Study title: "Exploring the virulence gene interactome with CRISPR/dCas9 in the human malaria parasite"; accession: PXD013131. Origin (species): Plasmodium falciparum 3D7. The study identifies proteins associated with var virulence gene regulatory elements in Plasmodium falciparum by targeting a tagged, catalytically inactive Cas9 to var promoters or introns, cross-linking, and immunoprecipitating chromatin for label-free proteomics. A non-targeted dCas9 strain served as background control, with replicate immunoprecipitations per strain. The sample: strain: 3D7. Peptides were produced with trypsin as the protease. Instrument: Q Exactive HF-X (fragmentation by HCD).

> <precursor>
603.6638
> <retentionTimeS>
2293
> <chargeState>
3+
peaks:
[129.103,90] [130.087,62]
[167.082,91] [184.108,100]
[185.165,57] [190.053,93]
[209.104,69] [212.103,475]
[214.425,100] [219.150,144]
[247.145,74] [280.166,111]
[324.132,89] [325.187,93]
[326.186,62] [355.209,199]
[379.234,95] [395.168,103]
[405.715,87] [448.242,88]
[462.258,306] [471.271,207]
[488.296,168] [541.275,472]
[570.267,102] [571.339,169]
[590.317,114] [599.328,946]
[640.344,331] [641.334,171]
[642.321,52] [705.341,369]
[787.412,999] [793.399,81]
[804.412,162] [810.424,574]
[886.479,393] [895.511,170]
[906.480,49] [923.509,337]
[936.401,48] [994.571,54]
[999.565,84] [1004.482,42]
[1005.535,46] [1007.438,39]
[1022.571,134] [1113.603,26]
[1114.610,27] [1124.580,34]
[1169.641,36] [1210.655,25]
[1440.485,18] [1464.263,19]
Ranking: {"RLSNQPNLVFVGEHAK": 0.99}
Mods: none
Mass error: +0.1 ppm
Bonds covered: 9 of 15
Species: Plasmodium falciparum
Measured neutral mass: 1807.970 Da
Interpreted peaks:
  129.103 y1-H2O
  130.087 y1-NH3
  184.108 int. PN-CO
  209.104 int. HA
  212.103 int. PN
  219.150 int. VF-CO
  247.145 int. VF
  324.132 int. GEH
  325.187 int. PNL
  355.209 y3
  395.168 int. GEHA
  405.715 b7^2+
  462.258 b8^2+
  471.271 b4
  541.275 y5
  599.328 b5
  640.344 y6
  787.412 y7
  793.399 b7-NH3
  810.424 b7
  886.479 y8
  895.511 a8
  906.480 b8-NH3
  923.509 b8
  999.565 y9
  1022.571 b9
  1113.603 y10
  1114.610 y10 13C
  1169.641 b10
  1210.655 y11